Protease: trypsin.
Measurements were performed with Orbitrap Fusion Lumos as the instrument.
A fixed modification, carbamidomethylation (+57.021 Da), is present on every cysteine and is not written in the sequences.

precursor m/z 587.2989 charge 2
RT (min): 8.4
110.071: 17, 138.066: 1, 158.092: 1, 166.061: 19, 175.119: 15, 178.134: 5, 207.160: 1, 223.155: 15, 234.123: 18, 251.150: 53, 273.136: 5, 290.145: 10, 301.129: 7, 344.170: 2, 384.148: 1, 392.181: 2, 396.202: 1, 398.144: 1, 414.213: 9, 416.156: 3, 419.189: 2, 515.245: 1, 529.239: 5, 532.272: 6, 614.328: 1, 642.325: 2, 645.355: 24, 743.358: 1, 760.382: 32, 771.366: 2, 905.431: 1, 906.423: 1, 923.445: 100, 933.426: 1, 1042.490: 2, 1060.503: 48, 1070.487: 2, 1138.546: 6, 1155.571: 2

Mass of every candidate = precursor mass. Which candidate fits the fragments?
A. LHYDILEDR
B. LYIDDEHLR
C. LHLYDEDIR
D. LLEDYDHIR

A, sequence LHYDILEDR.

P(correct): 99%
Fragment annotation: 175.12: y1; 290.15: y2; 419.19: y3; 532.27: y4; 645.36: y5; 760.38: y6; 923.45: y7; 1060.50: y8; 251.15: b2; 414.21: b3; 529.24: b4; 642.33: b5; 158.09: y1-NH3; 515.25: y4-NH3; 743.36: y6-NH3; 905.43: y7-H2O; 906.42: y7-NH3; 1042.49: y8-H2O; 396.20: b3-H2O; 223.16: a2; 614.33: a5; 273.14: int. HY-CO; 301.13: int. HY; 392.18: int. YDI; 416.16: int. HYD; 110.07: imm H